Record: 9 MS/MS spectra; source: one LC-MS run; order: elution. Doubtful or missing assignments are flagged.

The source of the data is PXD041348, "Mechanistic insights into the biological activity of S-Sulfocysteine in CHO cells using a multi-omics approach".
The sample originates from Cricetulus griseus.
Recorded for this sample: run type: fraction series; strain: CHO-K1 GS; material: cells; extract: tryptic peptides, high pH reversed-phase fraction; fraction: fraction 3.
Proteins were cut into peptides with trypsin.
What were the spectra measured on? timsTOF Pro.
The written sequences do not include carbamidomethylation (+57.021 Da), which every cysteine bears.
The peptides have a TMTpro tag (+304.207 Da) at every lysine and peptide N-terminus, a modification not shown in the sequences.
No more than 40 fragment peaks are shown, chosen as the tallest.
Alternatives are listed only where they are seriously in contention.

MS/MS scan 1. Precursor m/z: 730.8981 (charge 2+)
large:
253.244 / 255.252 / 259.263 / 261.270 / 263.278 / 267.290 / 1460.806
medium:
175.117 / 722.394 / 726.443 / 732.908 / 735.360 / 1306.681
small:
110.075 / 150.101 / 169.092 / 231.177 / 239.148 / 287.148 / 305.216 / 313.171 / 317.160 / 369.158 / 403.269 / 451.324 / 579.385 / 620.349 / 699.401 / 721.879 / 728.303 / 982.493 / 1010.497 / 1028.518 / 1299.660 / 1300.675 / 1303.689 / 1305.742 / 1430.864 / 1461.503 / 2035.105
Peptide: SNNDFQK - 0.35
Labelled peaks: 451.324 (y1 +K); 579.385 (y2 +Q); 726.443 (y3 +F); 735.360 (b4); 1010.497 (b6 +FQ); 722.394 (p-NH3^2); 1460.806 (p); 305.216 (whole tag)

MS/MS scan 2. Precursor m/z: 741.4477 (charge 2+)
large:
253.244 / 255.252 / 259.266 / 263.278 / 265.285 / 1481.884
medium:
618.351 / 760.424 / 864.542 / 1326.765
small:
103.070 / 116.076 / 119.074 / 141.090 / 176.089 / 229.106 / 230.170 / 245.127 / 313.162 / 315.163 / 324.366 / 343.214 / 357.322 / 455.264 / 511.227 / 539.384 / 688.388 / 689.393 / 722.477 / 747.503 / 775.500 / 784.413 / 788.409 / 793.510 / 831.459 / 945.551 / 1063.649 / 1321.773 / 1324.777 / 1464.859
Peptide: NAQAAAISK - 0.80
Labelled peaks: 722.477 (y4); 793.510 (y5 +A); 864.542 (y6 +A); 1063.649 (y8 +AQ); 618.351 (b3 +NAQ); 689.393 (b4 +A); 760.424 (b5 +A); 831.459 (b6 +A); 775.500 (y5-H2O); 1481.884 (p)

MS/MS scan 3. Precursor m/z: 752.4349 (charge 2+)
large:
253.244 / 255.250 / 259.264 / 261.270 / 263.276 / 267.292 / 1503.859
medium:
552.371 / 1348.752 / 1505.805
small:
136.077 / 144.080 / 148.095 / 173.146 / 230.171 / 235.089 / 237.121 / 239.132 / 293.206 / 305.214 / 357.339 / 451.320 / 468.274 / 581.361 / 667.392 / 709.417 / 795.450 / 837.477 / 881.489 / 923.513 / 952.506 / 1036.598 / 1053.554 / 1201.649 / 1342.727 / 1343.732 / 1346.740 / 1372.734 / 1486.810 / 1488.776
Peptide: YIQQDTK - 0.90
Calculated mass: 1502.8590 Da
Intensity explained: 19%
From protein: Annexin (Anxa2, A0A8C2QG32)
Labelled peaks: 451.320 (y1 +K); 552.371 (y2 +T); 667.392 (y3 +D); 795.450 (y4 +Q); 923.513 (y5 +Q); 1036.598 (y6 +I); 468.274 (b1 +Y); 581.361 (b2 +I); 709.417 (b3 +Q); 837.477 (b4 +Q); 952.506 (b5 +D); 1053.554 (b6 +T); 1503.859 (p); 136.077 (immonium Y); 305.214 (whole tag)

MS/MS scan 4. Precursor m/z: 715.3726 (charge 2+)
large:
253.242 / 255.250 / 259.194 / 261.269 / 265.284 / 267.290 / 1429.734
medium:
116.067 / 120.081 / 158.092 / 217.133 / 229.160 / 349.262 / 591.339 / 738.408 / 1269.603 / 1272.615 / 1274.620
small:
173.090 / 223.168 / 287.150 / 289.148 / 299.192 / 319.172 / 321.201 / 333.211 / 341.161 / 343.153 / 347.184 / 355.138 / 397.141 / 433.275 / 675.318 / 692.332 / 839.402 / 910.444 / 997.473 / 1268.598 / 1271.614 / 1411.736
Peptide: QSAFPFESGR - 0.85
Calculated mass: 1428.7322 Da
Intensity explained: 34%
Labelled peaks: 319.172 (y3 +SGR); 692.332 (y6 +PFE); 839.402 (y7 +F); 910.444 (y8 +A); 997.473 (y9 +S); 433.275 (b1 +Q); 591.339 (b3 +SA); 738.408 (b4 +F); 158.092 (y1-NH3); 675.318 (y6-NH3); 1429.734 (p); 120.081 (immonium F)

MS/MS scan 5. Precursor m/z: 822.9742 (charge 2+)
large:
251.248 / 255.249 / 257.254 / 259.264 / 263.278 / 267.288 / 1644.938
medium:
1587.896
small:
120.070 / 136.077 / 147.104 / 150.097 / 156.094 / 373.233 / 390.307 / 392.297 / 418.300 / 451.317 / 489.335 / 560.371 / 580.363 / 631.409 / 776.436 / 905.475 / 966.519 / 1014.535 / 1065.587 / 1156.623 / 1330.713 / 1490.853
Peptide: LAAAGYDVEK - 0.90
Calculated mass: 1643.9380 Da
Intensity explained: 31%
Labelled peaks: 451.317 (y1 +K); 580.363 (y2 +E); 1014.535 (y6); 1156.623 (y8 +AA); 418.300 (b1 +L); 489.335 (b2 +A); 560.371 (b3 +A); 631.409 (b4 +A); 966.519 (b7 +GYD); 1065.587 (b8 +V); 776.436 (y4-H2O); 390.307 (a1); 1644.938 (p); 136.077 (immonium Y)

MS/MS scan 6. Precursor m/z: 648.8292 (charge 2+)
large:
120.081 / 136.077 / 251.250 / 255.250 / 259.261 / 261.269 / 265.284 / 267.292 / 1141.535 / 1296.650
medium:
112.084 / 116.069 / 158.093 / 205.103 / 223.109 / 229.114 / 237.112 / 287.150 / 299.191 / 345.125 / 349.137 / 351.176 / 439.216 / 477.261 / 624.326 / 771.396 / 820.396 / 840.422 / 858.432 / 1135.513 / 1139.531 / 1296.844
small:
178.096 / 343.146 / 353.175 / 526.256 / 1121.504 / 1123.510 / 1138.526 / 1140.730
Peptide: GDFFSYTR - 0.60
Labelled peaks: 526.256 (y4); 820.396 (y6 +FF); 477.261 (b2 +GD); 624.326 (b3 +F); 771.396 (b4 +F); 858.432 (b5 +S); 158.093 (y1-NH3); 840.422 (b5-H2O); 1296.650 (p); 120.081 (immonium F); 136.077 (immonium Y)

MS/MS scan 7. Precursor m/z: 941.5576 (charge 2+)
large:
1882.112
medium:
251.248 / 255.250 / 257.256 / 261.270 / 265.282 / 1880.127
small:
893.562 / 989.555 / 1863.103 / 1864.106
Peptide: SALNEAVLSELK - 0.60
Labelled peaks: 893.562 (y5); 989.555 (b7); 1882.112 (p)

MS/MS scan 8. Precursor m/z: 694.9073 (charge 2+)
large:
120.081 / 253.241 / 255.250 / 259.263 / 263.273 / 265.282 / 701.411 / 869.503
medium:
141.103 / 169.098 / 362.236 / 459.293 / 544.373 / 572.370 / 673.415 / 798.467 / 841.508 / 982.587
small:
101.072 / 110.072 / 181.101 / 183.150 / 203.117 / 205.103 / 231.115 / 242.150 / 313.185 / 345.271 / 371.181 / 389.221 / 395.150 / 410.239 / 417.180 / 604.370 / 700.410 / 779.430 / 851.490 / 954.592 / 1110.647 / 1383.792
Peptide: GPLEPALQFL - 0.99
Calculated mass: 1387.8036 Da
Intensity explained: 55%
From protein: Monofunctional C1-tetrahydrofolate synthase, mitochondrial (Mthfd1l, G3GU10)
Labelled peaks: 362.236 (b1 +G); 459.293 (b2 +P); 572.370 (b3 +L); 701.411 (b4 +E); 798.467 (b5 +P); 869.503 (b6 +A); 982.587 (b7 +L); 1110.647 (b8 +Q); 851.490 (b6-H2O); 544.373 (a3); 673.415 (a4); 841.508 (a6); 954.592 (a7); 141.103 (internal PA-CO); 169.098 (internal PA); 242.150 (internal LQ); 313.185 (internal ALQ); 410.239 (internal PALQ); 101.072 (immonium Q); 120.081 (immonium F)

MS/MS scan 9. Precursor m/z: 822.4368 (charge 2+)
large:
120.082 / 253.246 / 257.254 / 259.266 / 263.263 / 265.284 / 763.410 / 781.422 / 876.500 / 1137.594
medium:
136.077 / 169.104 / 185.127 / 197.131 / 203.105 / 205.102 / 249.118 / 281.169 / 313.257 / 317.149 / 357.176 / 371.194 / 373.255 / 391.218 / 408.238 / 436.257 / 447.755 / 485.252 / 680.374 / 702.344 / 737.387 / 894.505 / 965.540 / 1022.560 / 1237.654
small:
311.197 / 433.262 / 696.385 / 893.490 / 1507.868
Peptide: MPFTLAGDVFEL - 0.99
Calculated mass: 1642.8601 Da
Intensity explained: 48%
Labelled peaks: 436.257 (b1 +M); 680.374 (b3 +PF); 781.422 (b4 +T); 894.505 (b5 +L); 965.540 (b6 +A); 1022.560 (b7 +G); 1137.594 (b8 +D); 763.410 (b4-H2O); 876.500 (b5-H2O); 185.127 (internal LA); 357.176 (internal LAGD); 120.082 (immonium F)